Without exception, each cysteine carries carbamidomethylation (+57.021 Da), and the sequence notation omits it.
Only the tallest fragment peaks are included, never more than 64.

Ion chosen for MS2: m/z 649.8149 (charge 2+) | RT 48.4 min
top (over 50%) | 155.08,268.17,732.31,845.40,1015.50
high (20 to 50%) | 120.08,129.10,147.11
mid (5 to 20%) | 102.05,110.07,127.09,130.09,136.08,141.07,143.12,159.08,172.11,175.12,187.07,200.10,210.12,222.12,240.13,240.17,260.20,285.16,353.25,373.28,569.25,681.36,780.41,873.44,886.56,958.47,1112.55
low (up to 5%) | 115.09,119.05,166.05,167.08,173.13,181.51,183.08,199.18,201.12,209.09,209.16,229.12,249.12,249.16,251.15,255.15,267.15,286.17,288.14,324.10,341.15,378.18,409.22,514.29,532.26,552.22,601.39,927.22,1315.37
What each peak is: 845.40 is y6, 732.31 is y5, 155.08 is internal PG, 1015.50 is y8, 268.17 is internal PGI, 120.08 is F immonium, 136.08 is Y immonium, 569.25 is y4, 958.47 is y7, 175.12 is y1, 102.05 is E immonium, 159.08 is a2, 127.09 is internal PG-CO, 1112.55 is y9, 187.07 is b2, 409.22 is y3, 552.22 is y4-NH3, 324.10 is internal YC, 341.15 is b4
Sequence: GEPGIIYCFSR
Match confidence: very strong
Elemental formula: C58H87N15O17S
Share of listed intensity explained: 62%
Protein match: DNA helicase RecQ (recQ, S6A2D8)
Position in protein: 238-248
Measured neutral mass: 1297.615 Da

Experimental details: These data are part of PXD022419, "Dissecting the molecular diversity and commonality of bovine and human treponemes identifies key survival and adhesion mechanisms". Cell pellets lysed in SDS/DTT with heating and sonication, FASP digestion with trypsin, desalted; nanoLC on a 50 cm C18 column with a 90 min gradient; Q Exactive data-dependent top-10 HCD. The sample: organism: Treponema pedis; material: cell pellet. enzyme=trypsin. MS used: Q Exactive.